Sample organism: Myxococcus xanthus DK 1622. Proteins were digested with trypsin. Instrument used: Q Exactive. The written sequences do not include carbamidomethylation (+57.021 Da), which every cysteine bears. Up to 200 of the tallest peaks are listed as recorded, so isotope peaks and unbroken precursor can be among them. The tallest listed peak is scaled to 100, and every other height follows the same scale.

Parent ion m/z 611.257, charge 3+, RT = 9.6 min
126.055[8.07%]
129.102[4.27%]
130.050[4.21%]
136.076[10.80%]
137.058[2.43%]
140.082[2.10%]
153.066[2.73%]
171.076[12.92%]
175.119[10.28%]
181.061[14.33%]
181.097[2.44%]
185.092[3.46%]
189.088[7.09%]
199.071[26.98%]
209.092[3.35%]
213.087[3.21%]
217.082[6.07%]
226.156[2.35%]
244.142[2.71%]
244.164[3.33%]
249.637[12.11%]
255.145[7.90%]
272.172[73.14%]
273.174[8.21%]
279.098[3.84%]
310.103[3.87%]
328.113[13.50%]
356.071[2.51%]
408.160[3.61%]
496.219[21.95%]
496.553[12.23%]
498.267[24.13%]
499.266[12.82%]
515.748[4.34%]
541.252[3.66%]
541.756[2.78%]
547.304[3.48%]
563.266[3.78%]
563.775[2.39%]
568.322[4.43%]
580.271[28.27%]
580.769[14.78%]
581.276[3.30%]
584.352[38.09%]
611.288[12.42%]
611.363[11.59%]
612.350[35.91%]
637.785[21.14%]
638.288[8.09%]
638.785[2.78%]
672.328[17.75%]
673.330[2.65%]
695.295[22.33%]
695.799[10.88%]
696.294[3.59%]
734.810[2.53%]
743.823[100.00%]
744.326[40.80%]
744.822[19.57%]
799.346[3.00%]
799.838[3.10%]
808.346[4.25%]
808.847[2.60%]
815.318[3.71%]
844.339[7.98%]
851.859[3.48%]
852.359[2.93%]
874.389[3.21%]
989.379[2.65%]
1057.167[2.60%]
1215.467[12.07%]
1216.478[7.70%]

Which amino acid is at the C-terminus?
Arginine (R)

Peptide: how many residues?
Length: 16 residues.

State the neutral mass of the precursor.
1830.749 Da, the result of (m/z minus 1.00728) times 3.

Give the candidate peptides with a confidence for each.
ESEPDDERSDSSPEPR [firm, 99%]

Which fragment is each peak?
743.82 -> y13(2+); 272.17 -> y2; 744.33 -> y13(2+) M+1; 580.27 -> y10(2+); 199.07 -> b2-H2O; 498.27 -> y4; 695.30 -> y12(2+); 496.22 -> y13(3+); 637.79 -> y11(2+); 744.82 -> y13(2+) M+2; 672.33 -> y6; 580.77 -> y10(2+) M+1; 328.11 -> b3-H2O; 499.27 -> y4 M+1; 496.55 -> y13(3+) M+1; 249.64 -> y4(2+); 695.80 -> y12(2+) M+1; 175.12 -> y1; 273.17 -> y2 M+1; 638.29 -> y11(2+) M+1; 255.15 -> y2-NH3; 189.09 -> a2; 217.08 -> b2; 515.75 -> y9(2+); 808.35 -> y14(2+); 696.29 -> y12(2+) M+2; 851.86 -> y15(2+); 185.09 -> internal-SP; 581.28 -> y10(2+) M+2; 213.09 -> internal-PD; 874.39 -> y8; 799.35 -> y14-H2O(2+); 852.36 -> y15(2+) M+1; 638.79 -> y11(2+) M+2; 244.14 -> internal-RS; 673.33 -> y6 M+1; 808.85 -> y14(2+) M+1; 734.81 -> y13-H2O(2+)